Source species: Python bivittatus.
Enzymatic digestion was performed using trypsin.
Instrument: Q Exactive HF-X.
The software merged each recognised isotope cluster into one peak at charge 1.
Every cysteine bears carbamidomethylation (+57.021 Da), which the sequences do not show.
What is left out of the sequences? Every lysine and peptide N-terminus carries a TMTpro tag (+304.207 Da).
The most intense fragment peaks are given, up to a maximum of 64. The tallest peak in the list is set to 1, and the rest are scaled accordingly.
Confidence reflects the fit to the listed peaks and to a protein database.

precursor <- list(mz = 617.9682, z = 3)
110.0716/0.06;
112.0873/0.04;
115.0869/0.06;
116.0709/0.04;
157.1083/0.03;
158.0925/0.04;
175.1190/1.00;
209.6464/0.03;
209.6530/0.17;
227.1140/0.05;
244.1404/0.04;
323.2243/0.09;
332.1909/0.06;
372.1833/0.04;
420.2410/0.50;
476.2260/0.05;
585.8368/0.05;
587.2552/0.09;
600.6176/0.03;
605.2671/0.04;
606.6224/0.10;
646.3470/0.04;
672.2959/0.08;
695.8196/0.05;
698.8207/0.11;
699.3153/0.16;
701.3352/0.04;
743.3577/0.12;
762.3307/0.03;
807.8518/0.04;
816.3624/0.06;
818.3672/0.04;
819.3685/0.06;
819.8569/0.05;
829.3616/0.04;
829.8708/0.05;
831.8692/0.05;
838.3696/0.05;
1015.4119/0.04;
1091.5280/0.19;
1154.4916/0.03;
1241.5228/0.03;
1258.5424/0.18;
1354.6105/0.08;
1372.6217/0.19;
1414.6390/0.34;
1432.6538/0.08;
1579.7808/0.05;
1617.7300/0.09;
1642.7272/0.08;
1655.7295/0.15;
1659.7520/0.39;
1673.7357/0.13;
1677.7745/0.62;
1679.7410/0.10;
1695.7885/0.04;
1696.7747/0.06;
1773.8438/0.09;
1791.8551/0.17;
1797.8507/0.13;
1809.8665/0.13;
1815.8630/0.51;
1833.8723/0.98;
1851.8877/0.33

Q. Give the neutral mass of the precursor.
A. 1850.883 Da, calculated as (m/z − 1.00728) × 3.

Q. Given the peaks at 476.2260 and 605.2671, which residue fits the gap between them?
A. gap=129.0411; residue=glutamate (E); residue mass=129.0426

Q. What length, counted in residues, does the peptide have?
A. Peptide length = 12 residues.

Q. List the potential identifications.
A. DSRPSEDREWDR
Chance of being right: 99%

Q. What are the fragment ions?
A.
175.1190 y1 +R
476.2260 y3 +WD
605.2671 y4 +E
1432.6538 y11
420.2410 b1 +D
332.1909 b3^2 +SR
1091.5280 b7
1677.7745 b11
157.1083 y1-H2O
158.0925 y1-NH3
587.2552 y4-H2O
743.3577 y5-H2O
372.1833 y5-H2O^2
1414.6390 y11-H2O
646.3470 b3-NH3
1851.8877 parent
244.1404 internal SR
112.0873 imm. R-NH3

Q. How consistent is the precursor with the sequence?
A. With a calculated m/z of 617.9683, the error comes to -0.2 ppm.

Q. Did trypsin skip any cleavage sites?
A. Missed cleavage count: 1; located after R8.

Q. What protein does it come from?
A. Eukaryotic translation initiation factor 3 subunit A (EIF3A, A0A9F2Q4L5), residues 1158 to 1169.